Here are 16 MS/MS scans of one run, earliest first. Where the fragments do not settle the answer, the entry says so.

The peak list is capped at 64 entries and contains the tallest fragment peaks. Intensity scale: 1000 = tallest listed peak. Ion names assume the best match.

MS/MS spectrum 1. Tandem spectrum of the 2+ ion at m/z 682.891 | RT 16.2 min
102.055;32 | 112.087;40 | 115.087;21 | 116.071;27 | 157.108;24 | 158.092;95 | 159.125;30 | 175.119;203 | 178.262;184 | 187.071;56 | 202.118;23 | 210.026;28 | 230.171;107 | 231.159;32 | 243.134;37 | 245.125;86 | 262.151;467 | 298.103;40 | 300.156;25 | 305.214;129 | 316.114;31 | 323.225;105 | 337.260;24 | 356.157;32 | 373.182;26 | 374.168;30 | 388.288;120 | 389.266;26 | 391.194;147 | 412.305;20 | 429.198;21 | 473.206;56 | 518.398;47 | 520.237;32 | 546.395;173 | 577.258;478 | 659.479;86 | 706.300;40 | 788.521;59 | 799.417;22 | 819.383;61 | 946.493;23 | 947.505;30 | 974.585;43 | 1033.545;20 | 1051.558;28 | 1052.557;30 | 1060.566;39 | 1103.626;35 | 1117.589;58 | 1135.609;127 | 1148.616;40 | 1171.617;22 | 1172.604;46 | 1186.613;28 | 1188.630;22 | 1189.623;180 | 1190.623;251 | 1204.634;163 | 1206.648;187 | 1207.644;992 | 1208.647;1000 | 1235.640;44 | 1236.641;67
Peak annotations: 175.119: y1 +R, 262.151: y2 +S, 391.194: y3 +E, 520.237: y4 +E, 577.258: y5 +G, 706.300: y6 +E, 819.383: y7 +L, 546.395: b2 +K(+304.21)L, 659.479: b3 +L, 788.521: b4 +E, 974.585: b6 +GE, 1103.626: b7 +E, 157.108: y1-H2O, 158.092: y1-NH3, 245.125: y2-NH3, 373.182: y3-H2O, 374.168: y3-NH3, 518.398: a2, 298.103: internal EGE-H2O, 300.156: internal LEG, 316.114: internal EGE, 429.198: internal LEGE, 102.055: immonium E, 112.087: immonium R-NH3, 305.214: whole tag
Sequence: K(+304.21)LLEGEESR
How sure: 60%
Competing matches: (+304.21)-KLLEGEESR [35%]

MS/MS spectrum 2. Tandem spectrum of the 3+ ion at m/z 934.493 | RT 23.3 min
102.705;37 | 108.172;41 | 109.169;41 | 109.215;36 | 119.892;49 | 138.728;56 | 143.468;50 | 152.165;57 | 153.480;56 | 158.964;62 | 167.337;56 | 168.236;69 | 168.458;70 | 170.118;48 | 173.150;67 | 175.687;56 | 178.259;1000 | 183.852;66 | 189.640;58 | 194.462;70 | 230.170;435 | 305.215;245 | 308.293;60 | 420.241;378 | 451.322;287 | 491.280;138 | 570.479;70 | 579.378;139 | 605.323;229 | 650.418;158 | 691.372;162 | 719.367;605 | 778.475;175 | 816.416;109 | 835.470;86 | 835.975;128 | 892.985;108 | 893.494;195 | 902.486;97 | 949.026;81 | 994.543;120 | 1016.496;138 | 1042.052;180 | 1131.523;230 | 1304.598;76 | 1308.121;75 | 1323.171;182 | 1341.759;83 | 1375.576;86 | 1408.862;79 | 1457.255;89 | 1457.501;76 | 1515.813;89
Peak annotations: 451.322: y1 +K(+304.21), 579.378: y2 +Q, 650.418: y3 +A, 778.475: y4 +Q, 893.494: y5 +D, 994.543: y6 +T, 835.470: y10++, 892.985: y11++ +N(+0.98), 420.241: b1 +(+304.21)-D, 491.280: b2 +A, 605.323: b3 +N, 719.367: b4 +N, 816.416: b5 +P, 1016.496: b7 +AE, 1131.523: b8 +N(+0.98), 691.372: a4, 305.215: whole tag, 835.975: y10++ M+1
Sequence: (+304.21)-DANNPAEN(+0.98)GDAK(+304.21)TDQAQK(+304.21) at M+1
How sure: 90%
Competing matches: none found

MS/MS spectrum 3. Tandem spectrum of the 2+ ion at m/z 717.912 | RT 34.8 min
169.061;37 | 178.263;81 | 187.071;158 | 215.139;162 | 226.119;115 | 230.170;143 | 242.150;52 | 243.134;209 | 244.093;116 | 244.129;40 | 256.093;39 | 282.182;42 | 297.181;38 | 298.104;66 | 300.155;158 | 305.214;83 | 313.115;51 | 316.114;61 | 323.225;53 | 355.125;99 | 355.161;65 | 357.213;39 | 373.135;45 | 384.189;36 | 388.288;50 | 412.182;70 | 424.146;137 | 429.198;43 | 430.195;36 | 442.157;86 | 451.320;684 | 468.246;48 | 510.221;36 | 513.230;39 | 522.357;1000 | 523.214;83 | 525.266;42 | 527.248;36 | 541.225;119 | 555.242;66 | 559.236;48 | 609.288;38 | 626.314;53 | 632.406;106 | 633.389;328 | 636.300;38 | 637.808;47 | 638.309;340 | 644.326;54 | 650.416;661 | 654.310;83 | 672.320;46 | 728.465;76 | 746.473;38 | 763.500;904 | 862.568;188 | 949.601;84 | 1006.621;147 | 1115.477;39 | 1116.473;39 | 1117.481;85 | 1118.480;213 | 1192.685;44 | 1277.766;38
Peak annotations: 451.320: y1 +K(+304.21), 522.357: y2 +A, 650.416: y3 +Q, 763.500: y4 +L, 862.568: y5 +V, 949.601: y6 +S, 1006.621: y7 +G, 1192.685: y9 +GE, 243.134: b2 +IE, 300.155: b3 +G, 429.198: b4 +E, 672.320: b7 +GSV, 632.406: y3-H2O, 633.389: y3-NH3, 746.473: y4-NH3, 555.242: b6-H2O, 654.310: b7-H2O, 215.139: a2, 644.326: a7, 169.061: internal EG-H2O, 187.071: internal EG, 226.119: internal GSV-H2O, 242.150: internal LQ, 244.093: internal GEG, 244.129: internal GSV, 298.104: internal EGE-H2O, 316.114: internal EGE, 357.213: internal GSVL, 373.135: internal EGEG, 305.214: whole tag
Sequence: IEGEGSVLQAK(+304.21)
How sure: 99%
Competing matches: none found
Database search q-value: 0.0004

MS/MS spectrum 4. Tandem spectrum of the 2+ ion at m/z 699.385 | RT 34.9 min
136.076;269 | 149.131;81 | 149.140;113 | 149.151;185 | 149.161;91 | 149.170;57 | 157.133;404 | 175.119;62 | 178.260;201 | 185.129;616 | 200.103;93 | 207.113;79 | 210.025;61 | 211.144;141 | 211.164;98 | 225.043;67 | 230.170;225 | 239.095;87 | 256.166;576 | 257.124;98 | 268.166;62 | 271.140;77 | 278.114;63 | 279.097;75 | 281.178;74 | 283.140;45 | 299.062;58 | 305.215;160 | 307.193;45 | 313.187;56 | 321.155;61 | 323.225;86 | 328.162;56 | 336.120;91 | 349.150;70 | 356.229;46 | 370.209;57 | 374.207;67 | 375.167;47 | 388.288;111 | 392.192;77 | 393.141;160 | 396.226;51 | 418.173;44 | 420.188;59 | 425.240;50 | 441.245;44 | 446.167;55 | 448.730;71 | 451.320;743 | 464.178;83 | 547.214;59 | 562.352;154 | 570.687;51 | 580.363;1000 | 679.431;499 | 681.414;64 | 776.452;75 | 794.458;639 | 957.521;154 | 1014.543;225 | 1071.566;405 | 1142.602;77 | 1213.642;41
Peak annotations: 451.320: y1 +K(+304.21), 580.363: y2 +E, 679.431: y3 +V, 794.458: y4 +D, 957.521: y5 +Y, 1014.543: y6 +G, 1071.566: y7 +G, 1142.602: y8 +A, 1213.642: y9 +A, 185.129: b2 +AL, 256.166: b3 +A, 441.245: b6 +AGG, 562.352: y2-H2O, 776.452: y4-H2O, 157.133: a2, 200.103: internal AAG, 257.124: internal AAGG, 278.114: internal GGY, 279.097: internal YD, 313.187: internal LAAG, 336.120: internal GYD, 349.150: internal AGGY, 393.141: internal GGYD, 136.076: immonium Y, 305.215: whole tag
Sequence: ALAAGGYDVEK(+304.21)
How sure: 99%
Competing matches: none found
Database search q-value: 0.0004

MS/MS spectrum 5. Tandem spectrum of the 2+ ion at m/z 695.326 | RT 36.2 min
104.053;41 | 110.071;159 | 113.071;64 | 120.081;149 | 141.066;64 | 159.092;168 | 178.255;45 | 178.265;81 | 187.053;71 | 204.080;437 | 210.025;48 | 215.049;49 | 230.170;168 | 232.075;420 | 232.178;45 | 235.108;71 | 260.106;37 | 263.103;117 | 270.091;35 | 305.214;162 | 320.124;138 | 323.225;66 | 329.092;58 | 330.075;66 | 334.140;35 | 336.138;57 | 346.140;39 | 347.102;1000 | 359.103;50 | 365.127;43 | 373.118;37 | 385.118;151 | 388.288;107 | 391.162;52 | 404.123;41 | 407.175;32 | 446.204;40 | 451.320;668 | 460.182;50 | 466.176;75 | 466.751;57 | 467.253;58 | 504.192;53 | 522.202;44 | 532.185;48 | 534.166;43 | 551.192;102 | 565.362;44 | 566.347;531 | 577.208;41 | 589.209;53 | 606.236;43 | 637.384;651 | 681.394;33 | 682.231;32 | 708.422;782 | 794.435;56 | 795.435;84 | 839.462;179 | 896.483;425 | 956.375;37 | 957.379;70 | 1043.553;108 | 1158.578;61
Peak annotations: 451.320: y1 +K(+304.21), 566.347: y2 +D, 637.384: y3 +A, 708.422: y4 +A, 839.462: y5 +M, 896.483: y6 +G, 1043.553: y7 +F, 1158.578: y8 +D, 232.075: b2 +C(+57.02)A, 347.102: b3 +D, 551.192: b5 +FG, 682.231: b6 +M, 329.092: b3-H2O, 204.080: a2, 235.108: internal DF-CO, 260.106: internal GMA, 263.103: internal DF, 320.124: internal DFG, 334.140: internal ADF, 336.138: internal FGM, 391.162: internal ADFG, 407.175: internal FGMA, 104.053: immonium M, 120.081: immonium F, 305.214: whole tag
Sequence: C(+57.02)ADFGMAADK(+304.21)
How sure: 99%
Competing matches: none found
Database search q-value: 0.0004

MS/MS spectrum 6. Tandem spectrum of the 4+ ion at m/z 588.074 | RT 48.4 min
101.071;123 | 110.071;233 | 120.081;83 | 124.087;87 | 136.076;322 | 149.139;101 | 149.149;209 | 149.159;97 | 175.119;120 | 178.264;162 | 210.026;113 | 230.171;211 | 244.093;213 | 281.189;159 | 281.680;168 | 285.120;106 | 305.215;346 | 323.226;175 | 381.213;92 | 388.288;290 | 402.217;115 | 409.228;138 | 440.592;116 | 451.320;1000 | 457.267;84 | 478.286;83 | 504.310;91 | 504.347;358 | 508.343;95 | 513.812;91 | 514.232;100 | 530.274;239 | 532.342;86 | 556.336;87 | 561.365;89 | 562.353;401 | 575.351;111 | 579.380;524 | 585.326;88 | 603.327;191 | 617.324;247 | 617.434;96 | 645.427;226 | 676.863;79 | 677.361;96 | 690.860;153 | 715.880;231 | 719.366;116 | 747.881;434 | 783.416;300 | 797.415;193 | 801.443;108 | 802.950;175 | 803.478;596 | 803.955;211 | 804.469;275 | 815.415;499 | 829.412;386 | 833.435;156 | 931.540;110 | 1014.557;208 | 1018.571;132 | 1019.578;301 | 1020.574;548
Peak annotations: 451.320: y1 +K(+304.21), 579.380: y2 +Q, 504.347: b2 +K(+304.21)A, 617.434: b3 +L, 617.324: b8++, 690.860: b9++ +F, 719.366: b10++ +G, 747.881: b11++ +G, 829.412: b12++ +Y, 561.365: y2-H2O, 562.353: y2-NH3, 281.680: y2-NH3++, 931.540: b6-H2O, 101.071: immonium Q, 110.071: immonium H, 120.081: immonium F, 136.076: immonium Y, 305.215: whole tag
Sequence: K(+304.21)ALSNMM(+15.99)HFGGYIQK(+304.21)
How sure: 45%
Competing matches: K(+304.21)ALSNM(+15.99)MHFGGYIQK(+304.21) [30%]; (+304.21)-KALSNM(+15.99)MHFGGYIQK(+304.21) [10%]; K(+304.21)ALSNMMH(+15.99)FGGYIQK(+304.21) [10%]

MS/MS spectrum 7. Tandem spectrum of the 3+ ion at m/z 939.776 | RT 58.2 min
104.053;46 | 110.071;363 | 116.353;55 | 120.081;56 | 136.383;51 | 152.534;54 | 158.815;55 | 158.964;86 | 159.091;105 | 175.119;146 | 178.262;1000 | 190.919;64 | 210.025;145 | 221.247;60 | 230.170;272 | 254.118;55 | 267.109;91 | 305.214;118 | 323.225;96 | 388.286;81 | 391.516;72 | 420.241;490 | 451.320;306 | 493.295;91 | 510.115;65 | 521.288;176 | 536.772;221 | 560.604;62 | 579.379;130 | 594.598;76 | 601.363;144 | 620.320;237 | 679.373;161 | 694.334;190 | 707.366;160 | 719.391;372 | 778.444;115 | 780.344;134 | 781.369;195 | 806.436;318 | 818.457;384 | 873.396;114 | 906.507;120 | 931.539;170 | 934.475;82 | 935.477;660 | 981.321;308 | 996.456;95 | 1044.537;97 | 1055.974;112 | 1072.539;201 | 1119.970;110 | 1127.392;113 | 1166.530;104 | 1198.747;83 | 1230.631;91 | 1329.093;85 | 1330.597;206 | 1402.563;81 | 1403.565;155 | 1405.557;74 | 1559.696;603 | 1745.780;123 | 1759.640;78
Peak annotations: 451.320: y1 +K(+304.21), 579.379: y2 +Q, 1559.696: y10, 780.344: y10++, 1745.780: y11 +W, 873.396: y11++, 1055.974: y14++ +VEH, 420.241: b1 +(+304.21)-D, 521.288: b2 +T, 707.366: b3 +W, 806.436: b4 +V, 935.477: b5 +E, 1072.539: b6 +H, 536.772: b6++, 1119.970: b15++, 493.295: a2, 679.373: a3, 778.444: a4, 1044.537: a6, 267.109: internal EH, 110.071: immonium H, 159.091: immonium W, 305.214: whole tag
Sequence: (+304.21)-DTWVEHWPEAEEC(+57.02)QDQK(+304.21) and a sodium ion in place of a proton (+21.982 Da), position not fixed by the fragments
How sure: 90%
Competing matches: none found

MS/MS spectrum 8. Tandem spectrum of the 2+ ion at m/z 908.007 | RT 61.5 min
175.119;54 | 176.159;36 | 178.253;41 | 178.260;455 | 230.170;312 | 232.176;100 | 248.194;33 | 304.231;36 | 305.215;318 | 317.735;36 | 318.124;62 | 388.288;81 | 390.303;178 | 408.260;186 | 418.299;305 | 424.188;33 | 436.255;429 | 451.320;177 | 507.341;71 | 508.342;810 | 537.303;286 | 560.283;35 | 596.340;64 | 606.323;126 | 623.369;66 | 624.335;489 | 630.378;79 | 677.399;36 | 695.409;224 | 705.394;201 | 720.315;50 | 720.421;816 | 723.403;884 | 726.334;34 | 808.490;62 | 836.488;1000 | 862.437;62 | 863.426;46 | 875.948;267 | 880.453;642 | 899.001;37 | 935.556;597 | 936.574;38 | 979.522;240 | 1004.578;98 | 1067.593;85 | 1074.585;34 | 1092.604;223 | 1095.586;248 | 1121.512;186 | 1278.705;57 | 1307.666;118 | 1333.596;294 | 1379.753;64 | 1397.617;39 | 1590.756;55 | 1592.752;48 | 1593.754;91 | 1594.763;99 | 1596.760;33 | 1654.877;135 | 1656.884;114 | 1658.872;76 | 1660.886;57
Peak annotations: 451.320: y1 +K(+304.21), 508.342: y2 +G, 623.369: y3 +D, 720.421: y4 +P, 880.453: y5 +C(+57.02), 979.522: y6 +V, 1092.604: y7 +L, 596.340: y8++ +V, 1278.705: y9 +S, 1379.753: y10 +T, 436.255: b1 +(+304.21)-M, 537.303: b2 +T, 624.335: b3 +S, 723.403: b4 +V, 836.488: b5 +L, 935.556: b6 +V, 1095.586: b7 +C(+57.02), 1307.666: b9 +PD, 862.437: y5-H2O, 863.426: y5-NH3, 1074.585: y7-H2O, 606.323: b3-H2O, 705.394: b4-H2O, 408.260: a1, 695.409: a4, 808.490: a5, 1067.593: a7, 899.001: parent-H2O++, 305.215: whole tag
Sequence: (+304.21)-MTSVLVC(+57.02)PDGK(+304.21)
How sure: 99%
Competing matches: none found
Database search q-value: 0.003 | Specificity: one end was not made by the enzyme

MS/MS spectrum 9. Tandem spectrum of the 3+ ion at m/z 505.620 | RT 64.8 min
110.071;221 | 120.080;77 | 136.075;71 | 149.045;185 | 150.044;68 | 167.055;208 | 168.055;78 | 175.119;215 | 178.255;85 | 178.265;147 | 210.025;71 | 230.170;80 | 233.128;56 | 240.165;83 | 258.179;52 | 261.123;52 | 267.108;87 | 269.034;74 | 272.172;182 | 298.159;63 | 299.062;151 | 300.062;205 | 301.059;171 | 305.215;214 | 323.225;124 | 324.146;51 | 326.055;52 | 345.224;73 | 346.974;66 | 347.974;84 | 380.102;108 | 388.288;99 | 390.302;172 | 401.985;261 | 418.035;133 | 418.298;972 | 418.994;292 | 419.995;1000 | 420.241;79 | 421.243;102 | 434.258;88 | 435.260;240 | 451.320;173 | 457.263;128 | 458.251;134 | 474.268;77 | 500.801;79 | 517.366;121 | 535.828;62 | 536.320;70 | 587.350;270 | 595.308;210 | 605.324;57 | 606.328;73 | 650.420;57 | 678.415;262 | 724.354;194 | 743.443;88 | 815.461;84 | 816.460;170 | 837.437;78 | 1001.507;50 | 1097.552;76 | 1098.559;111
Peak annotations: 175.119: y1 +R, 272.172: y2 +P, 458.251: y3 +W, 595.308: y4 +H, 298.159: y4++, 724.354: y5 +E, 837.437: y6 +I, 1097.552: y8 +PY, 418.298: b1 +(+304.21)-I, 678.415: b3 +PY, 390.302: a1, 650.420: a3, 110.071: immonium H, 136.075: immonium Y, 305.215: whole tag
Sequence: (+304.21)-IPYIEHWPR
How sure: 99%
Competing matches: none found
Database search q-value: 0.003 | Specificity: one end was not made by the enzyme

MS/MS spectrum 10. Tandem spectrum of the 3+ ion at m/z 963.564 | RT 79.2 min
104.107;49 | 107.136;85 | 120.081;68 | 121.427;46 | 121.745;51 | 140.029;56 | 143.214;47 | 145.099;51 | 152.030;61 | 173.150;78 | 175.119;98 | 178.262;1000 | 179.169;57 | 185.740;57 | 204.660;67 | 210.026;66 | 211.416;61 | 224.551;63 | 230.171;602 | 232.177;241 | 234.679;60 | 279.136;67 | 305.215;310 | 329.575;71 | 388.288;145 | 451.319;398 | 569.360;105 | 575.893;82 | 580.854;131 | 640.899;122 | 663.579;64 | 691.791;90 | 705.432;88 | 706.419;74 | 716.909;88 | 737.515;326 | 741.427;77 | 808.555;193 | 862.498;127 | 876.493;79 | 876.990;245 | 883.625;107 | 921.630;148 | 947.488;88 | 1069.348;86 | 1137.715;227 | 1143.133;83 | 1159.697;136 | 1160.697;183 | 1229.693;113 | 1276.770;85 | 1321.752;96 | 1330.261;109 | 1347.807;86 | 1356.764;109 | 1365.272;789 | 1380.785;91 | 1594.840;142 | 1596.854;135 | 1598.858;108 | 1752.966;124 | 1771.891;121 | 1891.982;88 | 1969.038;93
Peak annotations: 451.319: y1 +K(+304.21), 883.625: y2 +K(+304.21), 1276.770: y5 +E(+21.98)EL, 1347.807: y6 +A, 876.493: y10++, 737.515: b1 +(+304.21)-K(+304.21), 808.555: b2 +A, 921.630: b3 +I, 1137.715: b5 +TD, 569.360: b5++, 305.215: whole tag
Sequence: (+304.21)-K(+304.21)AITDAAMMAEELK(+304.21)K(+304.21) with a sodium ion in place of a proton (+21.982 Da) (unlocalised)
How sure: 90%
Competing matches: none found

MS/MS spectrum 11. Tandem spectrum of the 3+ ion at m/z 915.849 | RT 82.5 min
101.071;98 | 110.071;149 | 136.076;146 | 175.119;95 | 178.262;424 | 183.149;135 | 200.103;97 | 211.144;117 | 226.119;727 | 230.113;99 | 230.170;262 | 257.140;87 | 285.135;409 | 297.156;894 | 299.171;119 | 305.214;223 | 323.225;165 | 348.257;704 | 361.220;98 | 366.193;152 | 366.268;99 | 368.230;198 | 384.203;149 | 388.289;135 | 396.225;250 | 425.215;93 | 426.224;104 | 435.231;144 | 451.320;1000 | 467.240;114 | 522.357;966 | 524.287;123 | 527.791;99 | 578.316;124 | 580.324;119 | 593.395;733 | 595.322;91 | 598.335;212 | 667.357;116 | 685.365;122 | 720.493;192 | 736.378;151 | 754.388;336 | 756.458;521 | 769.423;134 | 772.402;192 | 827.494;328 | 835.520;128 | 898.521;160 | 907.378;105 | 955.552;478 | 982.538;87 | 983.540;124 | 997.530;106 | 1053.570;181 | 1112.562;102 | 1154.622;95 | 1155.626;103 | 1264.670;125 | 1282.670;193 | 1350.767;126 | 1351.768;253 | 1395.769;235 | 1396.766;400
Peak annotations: 451.320: y1 +K(+304.21), 522.357: y2 +A, 593.395: y3 +A, 756.458: y4 +Y, 827.494: y5 +A, 955.552: y7 +GA, 1350.767: y11, 285.135: b2 +HF, 384.203: b3 +V, 598.335: b5 +TI, 685.365: b6 +S, 772.402: b7 +S, 435.231: b8++ +P, 982.538: b9 +L, 1053.570: b10 +A, 1154.622: b11 +T, 1282.670: b12 +Q, 1395.769: b13 +I, 366.193: b3-H2O, 467.240: b4-H2O, 580.324: b5-H2O, 667.357: b6-H2O, 754.388: b7-H2O, 426.224: b8-H2O++, 1264.670: b12-H2O, 257.140: a2, 183.149: internal PL-CO, 200.103: internal QA, 211.144: internal PL, 226.119: internal PQ, 230.113: internal TQ, 297.156: internal PQA, 299.171: internal QAV, 396.225: internal PQAV, 101.071: immonium Q, 110.071: immonium H, 136.076: immonium Y, 305.214: whole tag, 1155.626: b11 M+1
Sequence: HFVTISSPLATQIPQAVGAAYAAK(+304.21)
How sure: 99%
Competing matches: none found
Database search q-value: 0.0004

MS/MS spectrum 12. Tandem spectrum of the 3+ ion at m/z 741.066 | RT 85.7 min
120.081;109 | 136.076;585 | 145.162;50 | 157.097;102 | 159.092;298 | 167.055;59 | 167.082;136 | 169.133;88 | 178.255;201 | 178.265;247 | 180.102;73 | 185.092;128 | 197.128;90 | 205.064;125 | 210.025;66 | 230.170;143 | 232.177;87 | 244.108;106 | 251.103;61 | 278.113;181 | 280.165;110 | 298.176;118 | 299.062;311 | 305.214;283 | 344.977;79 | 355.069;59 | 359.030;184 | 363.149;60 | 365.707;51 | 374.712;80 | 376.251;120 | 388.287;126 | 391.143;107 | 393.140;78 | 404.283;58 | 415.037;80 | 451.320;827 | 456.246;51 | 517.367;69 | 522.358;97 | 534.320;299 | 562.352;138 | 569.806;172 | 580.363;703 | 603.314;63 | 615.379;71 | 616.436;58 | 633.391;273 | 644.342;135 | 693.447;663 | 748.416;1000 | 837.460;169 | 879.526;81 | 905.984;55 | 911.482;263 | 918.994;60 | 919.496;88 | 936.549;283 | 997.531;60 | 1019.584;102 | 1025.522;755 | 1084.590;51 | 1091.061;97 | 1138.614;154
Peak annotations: 451.320: y1 +K(+304.21), 580.363: y2 +E, 693.447: y3 +L, 879.526: y4 +W, 936.549: y5 +G, 376.251: b1 +(+304.21)-A, 534.320: b3 +GT, 633.391: b4 +V, 748.416: b5 +D, 911.482: b6 +Y, 1025.522: b7 +N, 1138.614: b8 +I, 562.352: y2-H2O, 1019.584: y6-CH4SO, 615.379: b4-H2O, 997.531: a7, 205.064: internal M(+15.99)G, 244.108: internal GW, 278.113: internal YN, 391.143: internal M(+15.99)GW, 393.140: internal DYN, 136.076: immonium Y, 159.092: immonium W, 305.214: whole tag
Sequence: (+304.21)-AGTVDYNIM(+15.99)GWLEK(+304.21)
How sure: 99%
Competing matches: none found
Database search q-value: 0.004 | Specificity: one end was not made by the enzyme

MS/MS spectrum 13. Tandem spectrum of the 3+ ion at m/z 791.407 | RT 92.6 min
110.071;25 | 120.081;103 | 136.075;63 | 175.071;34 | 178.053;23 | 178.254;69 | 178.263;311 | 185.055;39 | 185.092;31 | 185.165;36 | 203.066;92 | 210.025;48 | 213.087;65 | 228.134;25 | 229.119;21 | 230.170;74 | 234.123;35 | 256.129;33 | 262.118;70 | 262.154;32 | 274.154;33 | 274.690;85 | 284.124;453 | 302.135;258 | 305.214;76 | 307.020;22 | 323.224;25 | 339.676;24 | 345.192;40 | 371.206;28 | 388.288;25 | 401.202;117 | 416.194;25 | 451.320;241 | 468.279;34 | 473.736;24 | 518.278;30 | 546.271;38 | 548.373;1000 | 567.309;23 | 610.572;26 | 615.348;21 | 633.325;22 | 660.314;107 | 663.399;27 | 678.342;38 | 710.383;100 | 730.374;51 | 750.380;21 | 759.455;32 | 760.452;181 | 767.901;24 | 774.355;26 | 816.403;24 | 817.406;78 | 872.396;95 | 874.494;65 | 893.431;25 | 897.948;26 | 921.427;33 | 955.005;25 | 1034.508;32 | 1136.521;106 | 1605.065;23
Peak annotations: 451.320: y1 +K(+304.21), 548.373: y2 +P, 274.690: y2++, 663.399: y3 +D, 760.452: y4 +P, 874.494: y5 +N, 203.066: b2 +DS, 302.135: b3 +V, 401.202: b4 +V, 185.055: b2-H2O, 284.124: b3-H2O, 175.071: a2, 185.092: internal PD-CO, 213.087: internal PD, 228.134: internal LN, 234.123: internal NF-CO, 262.118: internal NF, 120.081: immonium F, 305.214: whole tag
Sequence: DSVVLNFNPFM(+15.99)AFNPDPK(+304.21)
How sure: 85%
Competing matches: DSVVLNFNP(+15.99)FMAFNPDPK(+304.21) [5%]
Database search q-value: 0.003

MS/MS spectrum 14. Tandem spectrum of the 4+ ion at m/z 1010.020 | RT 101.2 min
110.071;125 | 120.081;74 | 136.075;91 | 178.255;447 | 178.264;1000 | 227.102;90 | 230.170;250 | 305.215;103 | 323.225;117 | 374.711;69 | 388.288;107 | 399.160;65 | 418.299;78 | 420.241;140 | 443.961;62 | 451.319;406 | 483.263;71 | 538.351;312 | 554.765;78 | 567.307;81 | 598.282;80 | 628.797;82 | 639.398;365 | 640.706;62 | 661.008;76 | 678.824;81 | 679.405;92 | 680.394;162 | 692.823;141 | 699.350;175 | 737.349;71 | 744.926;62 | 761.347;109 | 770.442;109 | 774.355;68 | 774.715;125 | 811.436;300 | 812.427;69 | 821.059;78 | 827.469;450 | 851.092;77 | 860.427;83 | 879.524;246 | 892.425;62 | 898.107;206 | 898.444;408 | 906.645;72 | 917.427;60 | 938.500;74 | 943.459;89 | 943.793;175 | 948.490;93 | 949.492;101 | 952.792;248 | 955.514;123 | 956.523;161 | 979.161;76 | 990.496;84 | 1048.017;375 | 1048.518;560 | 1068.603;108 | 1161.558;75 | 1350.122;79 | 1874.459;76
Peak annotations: 451.319: y1 +K(+304.21), 538.351: y2 +S, 639.398: y3 +T, 770.442: y4 +M, 827.469: y5 +G, 955.514: y6 +Q, 1068.603: y7 +I, 420.241: b1 +(+304.21)-D, 567.307: b2 +F, 680.394: b3 +I, 811.436: b4 +M, 948.490: b5 +H, 554.765: b6++ +C(+57.02), 692.823: b8++ +FE, 774.355: b9++ +Y, 990.496: b10++ +K(+304.21), 1048.017: b11++ +D, 898.107: b17+++, 938.500: y6-NH3, 598.282: internal PETGVN, 110.071: immonium H, 120.081: immonium F, 136.075: immonium Y, 305.215: whole tag, 898.444: b17+++ M+1, 949.492: b5 M+1, 956.523: y6 M+1, 1048.518: b11++ M+1
Sequence: (+304.21)-DFIMHC(+57.02)FEYK(+304.21)DPETGVNYLIQGMTSK(+304.21) at M+1
How sure: 95%
Competing matches: none found
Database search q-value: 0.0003

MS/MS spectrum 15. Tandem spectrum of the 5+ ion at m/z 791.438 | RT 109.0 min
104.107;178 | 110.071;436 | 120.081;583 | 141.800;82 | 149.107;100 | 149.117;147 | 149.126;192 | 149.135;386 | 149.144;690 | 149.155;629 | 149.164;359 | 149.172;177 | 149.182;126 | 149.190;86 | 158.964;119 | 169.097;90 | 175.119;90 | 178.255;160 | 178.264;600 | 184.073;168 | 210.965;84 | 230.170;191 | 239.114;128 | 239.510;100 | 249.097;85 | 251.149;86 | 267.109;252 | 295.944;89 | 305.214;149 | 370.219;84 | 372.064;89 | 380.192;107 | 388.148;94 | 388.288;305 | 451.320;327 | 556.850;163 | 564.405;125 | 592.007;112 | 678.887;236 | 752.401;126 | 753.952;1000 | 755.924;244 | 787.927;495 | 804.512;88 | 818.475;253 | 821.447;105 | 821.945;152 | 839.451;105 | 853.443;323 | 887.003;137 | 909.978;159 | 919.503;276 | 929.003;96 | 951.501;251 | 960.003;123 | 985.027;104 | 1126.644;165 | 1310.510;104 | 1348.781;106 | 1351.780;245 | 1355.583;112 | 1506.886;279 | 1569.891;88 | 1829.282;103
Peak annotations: 175.119: y1 +R, 1126.644: y6, 1506.886: y10, 753.952: y10++, 818.475: y11++ +E, 887.003: y12++ +H, 556.850: b4++, 678.887: b6++ +ED, 752.401: b7++ +M(+15.99), 787.927: b8++ +A, 853.443: b9++ +M, 909.978: b10++ +L, 951.501: b11-H2O++, 380.192: internal LHE, 110.071: immonium H, 120.081: immonium F, 305.214: whole tag
Sequence: (+304.21)-FDK(+304.21)IEDM(+15.99)AMLTFLHEPAVLYNLK(+304.21)ER at M+1
How sure: 90%
Competing matches: none found
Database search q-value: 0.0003

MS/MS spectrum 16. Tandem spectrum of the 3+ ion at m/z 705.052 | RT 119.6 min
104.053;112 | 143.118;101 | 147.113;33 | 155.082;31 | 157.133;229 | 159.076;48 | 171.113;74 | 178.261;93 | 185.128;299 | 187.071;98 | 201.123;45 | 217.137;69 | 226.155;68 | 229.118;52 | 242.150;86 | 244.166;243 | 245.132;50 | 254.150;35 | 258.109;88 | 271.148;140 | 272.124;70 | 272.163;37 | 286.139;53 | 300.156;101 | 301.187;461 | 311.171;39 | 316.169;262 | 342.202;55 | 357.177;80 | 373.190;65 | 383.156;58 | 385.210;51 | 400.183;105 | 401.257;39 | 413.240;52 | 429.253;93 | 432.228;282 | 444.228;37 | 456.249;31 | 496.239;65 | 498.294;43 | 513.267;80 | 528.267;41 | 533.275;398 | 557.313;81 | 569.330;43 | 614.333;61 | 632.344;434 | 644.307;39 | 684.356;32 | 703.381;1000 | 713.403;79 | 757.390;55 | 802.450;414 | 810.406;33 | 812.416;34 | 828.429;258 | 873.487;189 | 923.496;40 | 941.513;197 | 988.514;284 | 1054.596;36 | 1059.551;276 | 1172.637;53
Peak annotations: 1172.637: y11, 941.513: b6, 413.240: y8-H2O++, 923.496: b6-H2O, 104.053: immonium M
Sequence: (+304.21)-M(+15.99)GFLTAVTQ(+0.98)GLVRGADR
How sure: 30%
Competing matches: none found

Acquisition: Taxon: Mus musculus. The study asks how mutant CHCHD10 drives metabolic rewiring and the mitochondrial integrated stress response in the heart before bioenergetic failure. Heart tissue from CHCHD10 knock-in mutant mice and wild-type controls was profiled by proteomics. Experimental condition: material: heart. Peptides were generated by digestion with trypsin. The measurements used Orbitrap Fusion Lumos as the mass spectrometer and HCD for fragmentation.